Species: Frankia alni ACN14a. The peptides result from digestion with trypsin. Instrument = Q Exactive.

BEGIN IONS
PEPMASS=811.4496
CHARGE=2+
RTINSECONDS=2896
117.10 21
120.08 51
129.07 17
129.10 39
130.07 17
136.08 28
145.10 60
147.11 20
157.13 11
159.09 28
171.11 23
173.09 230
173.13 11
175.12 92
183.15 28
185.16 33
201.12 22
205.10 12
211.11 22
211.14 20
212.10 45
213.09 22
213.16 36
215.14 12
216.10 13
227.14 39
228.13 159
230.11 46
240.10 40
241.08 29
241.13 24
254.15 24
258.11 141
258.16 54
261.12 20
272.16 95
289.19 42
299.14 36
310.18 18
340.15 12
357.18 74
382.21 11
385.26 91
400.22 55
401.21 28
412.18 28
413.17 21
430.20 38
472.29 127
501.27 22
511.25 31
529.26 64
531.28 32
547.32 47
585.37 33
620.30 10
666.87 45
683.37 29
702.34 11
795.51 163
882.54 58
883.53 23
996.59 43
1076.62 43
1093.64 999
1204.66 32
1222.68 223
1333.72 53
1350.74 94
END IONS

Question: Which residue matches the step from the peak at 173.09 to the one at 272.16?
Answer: Observed difference: 99.07. Matching residue: valine (V). Residue mass: 99.07.

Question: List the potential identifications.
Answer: TAVQEPNSPLLSPLR
Confidence: 99%

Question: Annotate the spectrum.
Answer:
145.10	a2
171.11	int AV
173.09	b2
173.13	int LS-CO
175.12	y1
183.15	int PL-CO
201.12	int LS
211.14	int PL
212.10	int PN
228.13	int VQ
230.11	int QE-CO
240.10	int QE-H2O
254.15	b3-H2O
258.11	int QE
272.16	b3
299.14	int PNS
357.18	int VQE
382.21	b4-H2O
385.26	y3
400.22	b4
472.29	y4
501.27	a5
511.25	b5-H2O
529.26	b5
547.32	y10++
585.37	y5
666.87	y12-H2O++
795.51	y7
882.54	y8
996.59	y9
1076.62	y10-NH3
1093.64	y10
1222.68	y11
1333.72	y12-NH3
1350.74	y12